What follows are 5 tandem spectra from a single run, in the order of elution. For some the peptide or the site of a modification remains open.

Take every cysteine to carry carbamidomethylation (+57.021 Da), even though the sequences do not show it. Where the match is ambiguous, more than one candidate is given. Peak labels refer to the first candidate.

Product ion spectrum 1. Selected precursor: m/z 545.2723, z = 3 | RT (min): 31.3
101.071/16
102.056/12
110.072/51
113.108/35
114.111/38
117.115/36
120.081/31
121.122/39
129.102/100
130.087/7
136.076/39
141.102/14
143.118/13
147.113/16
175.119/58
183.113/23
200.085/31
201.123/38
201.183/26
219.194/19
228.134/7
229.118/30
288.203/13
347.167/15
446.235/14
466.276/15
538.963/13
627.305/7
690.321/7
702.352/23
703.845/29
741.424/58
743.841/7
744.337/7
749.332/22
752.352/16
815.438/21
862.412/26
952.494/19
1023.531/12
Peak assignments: 175.119 [y1+]; 110.072 [Imm-H]; 201.123 [a2+]; 229.118 [b2+]; 702.352 [y6+]; 815.438 [y7+]; 952.494 [y8+]; 101.071 [Imm-Q]; 752.352 [y14-NH3++]; 347.167 [y3+]; 446.235 [y4+]; 1023.531 [y9+]
Call: IN(+0.98)GPNNAHIQQVGDR
Estimated confidence: weak
Competing matches: INGPNN(+0.98)AHIQQVGDR (very weak); INGPN(+0.98)NAHIQQVGDR (very weak)
The site of the modification is ambiguous.

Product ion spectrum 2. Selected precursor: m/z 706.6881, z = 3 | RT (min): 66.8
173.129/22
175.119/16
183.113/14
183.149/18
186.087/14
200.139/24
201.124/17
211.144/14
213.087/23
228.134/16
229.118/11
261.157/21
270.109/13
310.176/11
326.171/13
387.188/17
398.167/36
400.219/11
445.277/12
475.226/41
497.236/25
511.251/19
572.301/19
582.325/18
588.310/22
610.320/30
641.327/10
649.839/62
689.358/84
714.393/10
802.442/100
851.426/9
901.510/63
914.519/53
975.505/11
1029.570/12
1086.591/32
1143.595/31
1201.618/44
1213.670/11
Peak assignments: 802.442 [y7+]; 689.358 [y6+]; 901.510 [y8+]; 649.839 [y12++]; 1201.618 [y11+]; 475.226 [y4+]; 398.167 [b3-NH3+]; 1086.591 [y10+]; 610.320 [int(PDGQVI)]; 497.236 [int(PDGQV)]; 200.139 [int(QV-CO)]; 213.087 [int(PD)]; 588.310 [y5+]; 183.149 [int(LP-CO)]; 175.119 [y1+]; 228.134 [int(QV)]; 211.144 [int(LP)]; 186.087 [int(GQ)]; 326.171 [int(LPD)]; 270.109 [int(PDG)]; 1029.570 [y9+]; 641.327 [y12-NH3++]
Call: (+42.01)-ERSYELPDGQVITIGNER
Estimated confidence: very strong
Molecular formula: C90H144N26O33 | Error: +1.7 ppm

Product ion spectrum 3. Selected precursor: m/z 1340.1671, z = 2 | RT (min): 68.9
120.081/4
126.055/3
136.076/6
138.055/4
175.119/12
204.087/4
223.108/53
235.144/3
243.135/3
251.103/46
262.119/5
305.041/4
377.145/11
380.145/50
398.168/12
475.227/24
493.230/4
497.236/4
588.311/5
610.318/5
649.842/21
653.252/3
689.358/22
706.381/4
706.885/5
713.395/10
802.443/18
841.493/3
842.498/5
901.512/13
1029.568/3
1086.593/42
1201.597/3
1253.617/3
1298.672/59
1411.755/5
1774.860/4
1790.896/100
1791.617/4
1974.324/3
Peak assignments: 1790.896 [y16+]; 1298.672 [y12+]; 223.108 [int(SY-CO)]; 380.145 [int(SYE)]; 251.103 [int(SY)]; 1086.593 [y10+]; 475.227 [y4+]; 689.358 [y6+]; 649.842 [y12++]; 802.443 [y7+]; 901.512 [y8+]; 398.168 [int(PDGQ)]; 175.119 [y1+]; 136.076 [Imm-Y]; 588.311 [y5+]; 1411.755 [y13+]; 610.318 [int(PDGQVI)]; 706.885 [y13++ iso1]; 706.381 [y13++]; 493.230 [int(SYEL)]; 497.236 [int(PDGQV)]; 243.135 [int(LE)]; 1029.568 [y9+]
Call: VASSSSLEKSYELPDGQVITIGNER
Estimated confidence: strong
Molecular formula: C114H187N31O43 | Error: -7.6 ppm

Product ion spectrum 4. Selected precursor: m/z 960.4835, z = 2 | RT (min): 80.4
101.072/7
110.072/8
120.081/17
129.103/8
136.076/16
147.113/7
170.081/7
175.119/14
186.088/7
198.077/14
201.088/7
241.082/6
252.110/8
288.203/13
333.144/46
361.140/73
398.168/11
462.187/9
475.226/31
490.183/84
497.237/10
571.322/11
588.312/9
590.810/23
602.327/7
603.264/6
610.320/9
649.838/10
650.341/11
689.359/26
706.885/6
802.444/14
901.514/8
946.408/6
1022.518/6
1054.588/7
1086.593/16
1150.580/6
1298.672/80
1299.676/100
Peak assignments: 1299.676 [y12+ iso1]; 1298.672 [y12+]; 475.226 [y4+]; 689.359 [y6+]; 1086.593 [y10+]; 136.076 [Imm-Y]; 802.444 [y7+]; 175.119 [y1+]; 650.341 [y12++ iso1]; 398.168 [int(PDGQ)]; 649.838 [y12++]; 497.237 [int(PDGQV)]; 588.312 [y5+]; 610.320 [int(PDGQVI)]; 901.514 [y8+]; 101.072 [Imm-Q]
Call: KSYELPDGQVITIGNER at M+1
Estimated confidence: strong
Molecular formula: C83H135N23O29

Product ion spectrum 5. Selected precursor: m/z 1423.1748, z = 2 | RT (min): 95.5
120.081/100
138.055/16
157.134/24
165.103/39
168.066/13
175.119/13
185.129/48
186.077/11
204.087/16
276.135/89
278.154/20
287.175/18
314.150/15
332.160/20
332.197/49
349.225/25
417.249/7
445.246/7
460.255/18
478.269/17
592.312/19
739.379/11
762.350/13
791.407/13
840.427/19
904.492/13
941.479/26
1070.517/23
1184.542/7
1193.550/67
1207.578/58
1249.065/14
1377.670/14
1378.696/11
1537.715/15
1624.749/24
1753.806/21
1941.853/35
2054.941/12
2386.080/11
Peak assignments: 120.081 [Imm-F]; 276.135 [int(FQ)]; 1193.550 [y21++]; 1207.578 [y10+]; 332.197 [b3+]; 185.129 [b2+]; 1941.853 [y17+]; 941.479 [y8+]; 157.134 [a2+]; 1624.749 [y14+]; 1070.517 [y9+]; 1753.806 [y15+]; 278.154 [y2+]; 332.160 [int(PSF)]; 840.427 [y7+]; 592.312 [y5+]; 460.255 [b4+]; 478.269 [y4+]; 1537.715 [y13+]; 314.150 [int(PSF-H2O)]; 1377.670 [y12+]; 1249.065 [y22-NH3++]; 791.407 [b7+]; 904.492 [b8+]; 2054.941 [y18+]; 739.379 [y6+]; 2386.080 [y21+]; 445.246 [int(PSFL)]; 1184.542 [b21++]
Call: ALFQPSFLGMESCGIHETTFNSIMK
Estimated confidence: very strong
Molecular formula: C126H193N31O38S3 | Error: +2.3 ppm

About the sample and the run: The biological material was derived from Homo sapiens. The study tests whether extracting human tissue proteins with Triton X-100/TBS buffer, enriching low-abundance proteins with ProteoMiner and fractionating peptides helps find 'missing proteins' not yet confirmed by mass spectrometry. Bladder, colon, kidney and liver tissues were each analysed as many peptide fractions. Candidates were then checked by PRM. Conditions of this sample: material: kidney tissue; method: LC-MS/MS, Q Exactive HF. Ion dissociation was performed by HCD.